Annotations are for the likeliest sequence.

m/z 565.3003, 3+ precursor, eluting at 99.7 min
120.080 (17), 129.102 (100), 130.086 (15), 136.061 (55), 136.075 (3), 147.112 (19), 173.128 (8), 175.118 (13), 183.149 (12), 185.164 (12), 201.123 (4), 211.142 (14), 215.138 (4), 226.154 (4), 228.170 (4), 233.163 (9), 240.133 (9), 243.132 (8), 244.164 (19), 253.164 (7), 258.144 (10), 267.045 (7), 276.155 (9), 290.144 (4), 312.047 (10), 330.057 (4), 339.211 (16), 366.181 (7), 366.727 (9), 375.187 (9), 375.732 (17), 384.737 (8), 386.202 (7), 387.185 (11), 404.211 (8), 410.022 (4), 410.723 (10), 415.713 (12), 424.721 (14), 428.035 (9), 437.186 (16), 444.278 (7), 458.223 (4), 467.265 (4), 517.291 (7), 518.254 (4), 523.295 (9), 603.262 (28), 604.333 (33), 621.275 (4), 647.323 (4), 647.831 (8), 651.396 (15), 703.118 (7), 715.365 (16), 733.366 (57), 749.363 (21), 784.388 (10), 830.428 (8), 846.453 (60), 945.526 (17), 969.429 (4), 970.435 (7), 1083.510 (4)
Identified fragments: y1 = 147.11; y2 = 276.16; y3 = 404.21; y4 = 517.29; y5 = 604.33; y6 = 733.37; y7 = 846.45; y8 = 945.53; b3 = 437.19; b5 = 621.28; b6 = 749.36; b6++ = 375.19; b7++ = 424.72; y1-H2O = 129.10; y1-NH3 = 130.09; y2-H2O = 258.14; y3-H2O = 386.20; y3-NH3 = 387.19; y6-H2O = 715.37; b2-NH3 = 253.16; b3-H3PO4 = 339.21; b5-H3PO4 = 523.30; b5-H2O = 603.26; b6-H3PO4 = 651.40; b6-H2O++ = 366.18; b7-H2O = 830.43; b7-H3PO4++ = 375.73; b7-H2O++ = 415.71; int(SL-CO) = 173.13; int(SL) = 201.12; int(IE-CO) = 215.14; int(KV) = 228.17; int(IE) = 243.13; int(ESLQ) = 458.22
Peptide call: LRS(+79.97)PSKVIESLQEK
How sure: 99%
Mods: phosphorylation on S3
Calculated monoisotopic mass: 1692.8812 Da
Error: -1.2 ppm
Backbone bonds with an ion: 10 of 13
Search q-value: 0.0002
Neutral mass: 1692.879 Da
Residues whose order the peaks leave open: L1-S3, P4-S5

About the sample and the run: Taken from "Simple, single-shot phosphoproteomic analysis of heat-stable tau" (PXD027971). Organisms in this study: Macaca mulatta and Rattus norvegicus. Sample conditions: material: dorsolateral prefrontal cortex; time: 25.3 years of age; age group: aged; extract: heat-stable fraction, TiO2 phosphopeptide enrichment. Digestion: trypsin. The spectra were recorded on Q Exactive.